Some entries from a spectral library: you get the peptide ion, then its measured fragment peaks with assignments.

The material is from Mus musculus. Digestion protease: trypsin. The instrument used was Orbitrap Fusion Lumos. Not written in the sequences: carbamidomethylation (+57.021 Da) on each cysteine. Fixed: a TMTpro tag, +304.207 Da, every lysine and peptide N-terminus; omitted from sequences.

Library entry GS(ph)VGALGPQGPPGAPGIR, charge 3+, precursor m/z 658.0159
115.09 7
136.06 3
138.05 3
152.06 4
155.08 11 internal GP
172.11 5
175.12 8 y1
198.12 5 internal PQ-28
226.12 17 internal PQ
230.17 5
251.67 2
252.13 2 internal GPP
265.13 4
265.67 3
266.11 3
268.16 2 internal LGP
274.09 7
283.14 14 internal GPQ
285.19 2
305.21 4 tag ion
323.17 3 internal PPGA
340.16 5 internal GPQG
343.17 3
362.24 5 b1
380.19 3 internal PQGP
420.19 3
425.25 10 y4-17
431.26 13 b2-98
442.28 22 y4
451.32 8
480.26 3
502.33 5
513.31 4 y5
530.33 11 b3-98
570.34 13 y6
587.35 18 b4-98
630.39 12
667.39 58 y7
676.39 5
685.32 14 b4
728.36 7 a5
743.47 9
746.43 3
747.41 6 y8-17
756.36 36 b5
764.44 100 y8
771.47 21 b6-98
789.48 3
804.43 5 y9-17
821.46 84 y9
828.49 29 b7-98
841.45 5 a6
846.50 4
869.44 14 b6
926.46 13 b7
931.51 5
932.49 15 y10-17
949.52 13 y10
1011.53 4
1029.55 6 y11-17
1046.57 25 y11
1103.59 15 y12
1110.62 4 b10-98
1208.60 4 b10
Confidence in the match: 99%

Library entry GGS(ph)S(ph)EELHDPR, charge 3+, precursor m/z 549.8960
110.07 10 imm(H)
136.06 2
140.08 1
152.06 3
158.09 1 y1-17
175.12 15 y1
181.11 2
221.08 2
225.04 2
230.17 2
239.09 2
251.15 2 internal LH
253.09 16 internal HD
254.16 3 y2-18
255.14 5 y2-17
272.17 100 y2
279.15 2
294.18 3
299.06 1
305.21 2 tag ion
307.18 2
325.15 1
335.13 2
353.15 1
362.24 2 b1
365.20 2
366.18 5 internal LHD
392.25 1
399.19 1
419.26 3 b2
424.22 2
451.32 2
477.21 1
488.28 2 b3-98
524.26 4 y4
557.30 4
562.32 2
637.34 2 y5
639.77 1 b9-98^2+
658.35 8
686.34 12
755.40 2
762.31 1
766.38 1 y6
783.43 1
784.32 1 b5-98
787.39 4
815.38 27
833.40 2
900.47 5
910.46 1
913.36 2 b6-98
928.47 18
1007.42 1
1025.44 10
1037.53 3
1047.51 4
1065.53 4
1108.57 3
1162.54 4
1180.55 30
1198.56 3
1450.81 1
1451.72 2
Confidence in the match: 99%

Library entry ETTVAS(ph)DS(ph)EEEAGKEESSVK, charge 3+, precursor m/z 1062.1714
110.07 8
136.06 17
138.05 25
148.83 8
148.84 13
148.85 16
148.85 28
148.86 26
148.87 44
148.89 26
148.89 15
148.90 8
148.91 9
148.92 8
152.06 28
174.04 12
175.12 28
204.09 15
230.17 58
231.10 9
232.18 14
241.08 9
245.08 10
248.19 10
259.09 12
305.21 42 tag ion
388.29 16
406.26 18 a1
434.26 54 b1
451.32 70 y1
476.26 11
491.28 17
535.30 24 b2
548.37 32
550.39 10 y2
562.35 9
612.36 11
618.34 11 b3-18
636.35 52 b3
637.42 12 y3
651.35 10
717.41 14 b4-18
724.45 19 y4
735.42 37 b4
771.95 9 y9^2+
806.46 26 b5
853.50 13 y5
875.48 13 b6-98
964.42 12
982.54 10 y6
990.50 13 b7-98
991.18 18
1002.85 10
1013.51 8
1029.51 10 prec-98^3+
1029.83 26
1046.45 28
1387.78 10
1408.71 15
1415.21 14
2254.12 18
2812.41 17
2831.42 100
2987.54 67
Confidence in the match: 99%

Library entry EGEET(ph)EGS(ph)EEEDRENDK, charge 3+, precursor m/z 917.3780
110.07 3
112.05 3
136.06 7
138.05 5
152.06 11
174.04 3
204.09 3
230.17 13
305.21 12 tag ion
308.13 3
312.05 4
336.13 7
388.29 7
405.15 3
423.16 8
434.26 10 b1
451.32 29 y1
515.22 3
534.19 5
550.39 5
552.20 8
566.35 3 y2
620.32 9 b3
621.23 3
680.39 3 y3
690.25 11
736.45 8
749.36 5 b4
809.42 3 y4
810.89 2
832.40 11 b5-98
891.05 3
948.53 10
961.44 4 b6-98
965.53 14 y5
1061.45 6
1080.56 7 y6
1086.57 10
1181.51 3
1207.53 3
1338.64 3 y8
1437.61 5
1467.69 5 y9
1589.64 5
1593.73 9 y11-98
1637.77 8
1722.77 7 y12-98
1735.75 5
1805.81 5
1934.85 4
1947.73 9
1966.74 3
2103.85 18
2121.86 9
2324.00 3
2343.00 3
2380.02 35
2398.04 100
2416.05 21
2497.02 4
2536.15 13
2554.16 86
2572.17 22
2652.14 9
Confidence in the match: 99%